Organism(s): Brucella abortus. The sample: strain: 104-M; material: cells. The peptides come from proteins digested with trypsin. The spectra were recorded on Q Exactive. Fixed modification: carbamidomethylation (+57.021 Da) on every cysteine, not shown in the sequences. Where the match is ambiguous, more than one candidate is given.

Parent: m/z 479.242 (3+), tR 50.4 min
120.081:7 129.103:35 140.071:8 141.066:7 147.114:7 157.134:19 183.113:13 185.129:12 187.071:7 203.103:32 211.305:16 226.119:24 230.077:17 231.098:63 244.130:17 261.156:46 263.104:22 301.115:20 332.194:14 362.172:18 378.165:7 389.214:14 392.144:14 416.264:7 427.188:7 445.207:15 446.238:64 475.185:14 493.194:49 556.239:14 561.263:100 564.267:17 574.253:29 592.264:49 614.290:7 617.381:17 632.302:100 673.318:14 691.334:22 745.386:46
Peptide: TEFDVVLADGGANK, firm
Molecular formula: C62H98N16O23; Theoretical neutral mass: 1434.6991 Da; Explained intensity: 87%; From protein: Large ribosomal subunit protein bL12 (rplL, P0A470); Species: Brucella abortus; Order taken from the database: T1-E2
Annotated peaks:
m/z 120.08: immonium F
m/z 129.10: y1-H2O
m/z 147.11: y1
m/z 157.13: LA-CO internal
m/z 185.13: LA internal
m/z 187.07: AD internal
m/z 203.10: a2
m/z 230.08: DGG internal
m/z 231.10: b2
m/z 244.13: y2-NH3
m/z 261.16: y2
m/z 263.10: FD internal
m/z 301.12: ADGG internal
m/z 332.19: y3
m/z 362.17: FDV internal
m/z 378.17: b3
m/z 389.21: y4
m/z 392.14: EFD internal
m/z 446.24: y5
m/z 475.19: b4-H2O
m/z 493.19: b4
m/z 561.26: y6
m/z 564.27: a5
m/z 574.25: b5-H2O
m/z 592.26: b5
m/z 614.29: y7-H2O
m/z 632.30: y7
m/z 673.32: b6-H2O
m/z 691.33: b6
m/z 745.39: y8